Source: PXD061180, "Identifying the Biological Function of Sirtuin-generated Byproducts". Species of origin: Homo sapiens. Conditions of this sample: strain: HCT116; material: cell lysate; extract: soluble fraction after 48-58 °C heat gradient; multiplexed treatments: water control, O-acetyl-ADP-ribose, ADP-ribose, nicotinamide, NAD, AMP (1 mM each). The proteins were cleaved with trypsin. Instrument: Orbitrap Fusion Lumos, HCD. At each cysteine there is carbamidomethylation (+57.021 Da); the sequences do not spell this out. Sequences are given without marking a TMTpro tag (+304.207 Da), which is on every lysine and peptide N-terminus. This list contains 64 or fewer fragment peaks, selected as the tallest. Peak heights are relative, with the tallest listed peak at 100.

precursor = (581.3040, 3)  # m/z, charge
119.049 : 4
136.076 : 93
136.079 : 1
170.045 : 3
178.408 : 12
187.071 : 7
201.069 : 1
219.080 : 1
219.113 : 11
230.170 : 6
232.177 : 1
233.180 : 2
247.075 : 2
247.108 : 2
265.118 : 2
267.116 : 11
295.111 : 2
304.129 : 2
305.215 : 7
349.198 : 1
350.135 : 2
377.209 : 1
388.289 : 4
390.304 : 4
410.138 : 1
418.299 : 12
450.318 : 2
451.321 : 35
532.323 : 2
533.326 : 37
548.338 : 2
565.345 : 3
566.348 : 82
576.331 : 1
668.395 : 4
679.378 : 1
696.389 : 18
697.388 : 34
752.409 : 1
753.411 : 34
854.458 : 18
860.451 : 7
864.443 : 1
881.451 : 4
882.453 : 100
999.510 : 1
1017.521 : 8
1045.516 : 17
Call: IDYGEYMDK (prob. 0.99)
PTMs: only the fixed ones | Chemical formula: C66[13C]14H122N12[15N]4O24S | Matched intensity: 89% | Backbone bonds with an ion: 8 of 8 | Precursor neutral mass: 1740.890 Da | Order not fixed by the main ion series: none
Fragment annotation: 451.321 [y1], 566.348 [y2], 697.388 [y3], 349.198 [y3^2], 860.451 [y4], 418.299 [b1], 533.326 [b2], 696.389 [b3], 753.411 [b4], 882.453 [b5], 1045.516 [b6], 548.338 [y2-18], 679.378 [y3-18], 864.443 [b5-18], 390.304 [a1], 668.395 [a3], 854.458 [a5], 1017.521 [a6], 187.071 [int(GE)], 219.080 [int(MD-28)], 247.075 [int(MD)], 267.116 [int(YM-28)], 295.111 [int(YM)], 350.135 [int(YGE)], 410.138 [int(YMD)], 136.076 [Imm-Y], 305.215 [cleaved tag]